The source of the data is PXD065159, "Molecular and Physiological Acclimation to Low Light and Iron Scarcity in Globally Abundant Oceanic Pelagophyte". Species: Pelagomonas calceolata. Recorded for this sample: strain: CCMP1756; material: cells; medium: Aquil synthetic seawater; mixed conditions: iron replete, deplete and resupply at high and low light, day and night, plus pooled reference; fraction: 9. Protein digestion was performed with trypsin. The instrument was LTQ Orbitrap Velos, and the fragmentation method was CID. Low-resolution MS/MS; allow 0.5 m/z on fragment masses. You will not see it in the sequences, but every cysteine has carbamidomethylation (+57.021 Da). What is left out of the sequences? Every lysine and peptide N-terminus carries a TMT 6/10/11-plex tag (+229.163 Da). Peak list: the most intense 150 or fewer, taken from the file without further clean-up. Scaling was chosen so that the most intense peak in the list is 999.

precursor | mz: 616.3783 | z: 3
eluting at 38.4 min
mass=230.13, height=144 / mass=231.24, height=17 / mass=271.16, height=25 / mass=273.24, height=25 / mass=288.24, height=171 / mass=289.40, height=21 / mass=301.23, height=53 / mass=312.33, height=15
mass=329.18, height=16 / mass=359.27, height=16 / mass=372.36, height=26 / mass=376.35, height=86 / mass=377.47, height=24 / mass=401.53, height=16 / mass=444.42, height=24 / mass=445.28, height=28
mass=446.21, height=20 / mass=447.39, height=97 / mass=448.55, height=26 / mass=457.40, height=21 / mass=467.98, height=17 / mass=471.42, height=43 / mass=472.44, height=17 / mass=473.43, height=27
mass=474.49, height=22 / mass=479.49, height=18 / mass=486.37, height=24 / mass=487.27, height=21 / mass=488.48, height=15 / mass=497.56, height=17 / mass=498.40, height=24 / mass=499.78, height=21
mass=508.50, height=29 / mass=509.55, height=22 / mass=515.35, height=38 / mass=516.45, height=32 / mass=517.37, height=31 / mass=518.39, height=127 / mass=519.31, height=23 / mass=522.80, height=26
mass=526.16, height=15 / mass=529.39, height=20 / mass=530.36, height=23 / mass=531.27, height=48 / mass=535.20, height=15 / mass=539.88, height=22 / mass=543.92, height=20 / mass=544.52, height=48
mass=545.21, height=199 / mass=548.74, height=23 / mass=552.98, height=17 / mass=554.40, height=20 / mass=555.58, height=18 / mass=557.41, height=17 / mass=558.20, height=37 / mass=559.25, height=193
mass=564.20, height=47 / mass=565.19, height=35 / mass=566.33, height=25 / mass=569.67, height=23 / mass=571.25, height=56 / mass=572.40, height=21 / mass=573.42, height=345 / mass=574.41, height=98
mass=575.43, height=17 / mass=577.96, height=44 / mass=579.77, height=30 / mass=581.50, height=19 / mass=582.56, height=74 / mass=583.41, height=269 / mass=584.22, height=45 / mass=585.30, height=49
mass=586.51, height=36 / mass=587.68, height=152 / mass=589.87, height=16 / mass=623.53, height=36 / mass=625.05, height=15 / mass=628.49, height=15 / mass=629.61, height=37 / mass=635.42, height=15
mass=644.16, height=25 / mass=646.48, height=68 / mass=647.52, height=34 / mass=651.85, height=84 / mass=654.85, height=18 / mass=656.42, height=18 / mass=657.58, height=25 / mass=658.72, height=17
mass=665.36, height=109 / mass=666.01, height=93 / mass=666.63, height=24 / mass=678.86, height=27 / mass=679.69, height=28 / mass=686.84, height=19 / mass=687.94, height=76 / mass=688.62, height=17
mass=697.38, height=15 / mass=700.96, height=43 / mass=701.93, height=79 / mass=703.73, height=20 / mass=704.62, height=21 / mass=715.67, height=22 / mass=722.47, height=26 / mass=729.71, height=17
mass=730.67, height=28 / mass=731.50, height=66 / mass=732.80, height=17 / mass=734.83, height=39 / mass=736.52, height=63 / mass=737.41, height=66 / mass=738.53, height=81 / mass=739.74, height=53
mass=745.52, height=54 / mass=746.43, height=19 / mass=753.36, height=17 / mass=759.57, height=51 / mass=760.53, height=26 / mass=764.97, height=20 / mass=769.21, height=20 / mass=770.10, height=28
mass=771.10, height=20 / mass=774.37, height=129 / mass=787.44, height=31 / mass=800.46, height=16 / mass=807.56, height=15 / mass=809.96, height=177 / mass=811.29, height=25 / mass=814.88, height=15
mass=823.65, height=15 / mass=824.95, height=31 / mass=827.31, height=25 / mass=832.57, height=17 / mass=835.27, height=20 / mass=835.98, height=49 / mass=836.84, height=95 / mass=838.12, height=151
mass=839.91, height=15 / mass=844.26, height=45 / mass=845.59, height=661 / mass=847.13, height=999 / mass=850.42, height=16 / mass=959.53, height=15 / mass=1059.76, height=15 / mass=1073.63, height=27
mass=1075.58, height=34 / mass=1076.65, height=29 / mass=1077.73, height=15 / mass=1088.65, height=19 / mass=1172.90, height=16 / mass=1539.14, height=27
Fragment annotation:
- 545.21: b6^2
- 559.25: y6^2
- 774.37: y10^2
- 518.39: y3
- 665.36: b8^2
- 447.39: y2
- 376.35: y1
- 738.53: y9^2
- 687.94: y8^2
- 646.48: y4
- 731.50: b5
- 736.52: b10^2
- 301.23: b1
- 759.57: y5
- 700.96: b9^2
- 623.53: y7^2
- 647.52: y4 isotope
- 473.43: b3
- 372.36: b2
- 760.53: y5 isotope
- 448.55: y2 isotope
- 273.24: a1
- 377.47: y1 isotope
- 519.31: y3 isotope
Candidates, best first: {"AATEEKLQAAK": "99%"}
Formula: C73[13C]12H146N17[15N]3O24; Calculated mass: 1846.1132 Da; Precursor error: -0.1 ppm; Explained intensity: 21%; Bond coverage: 10 of 10; Protein's organism: Pelagomonas calceolata; Observed mass: 1846.113 Da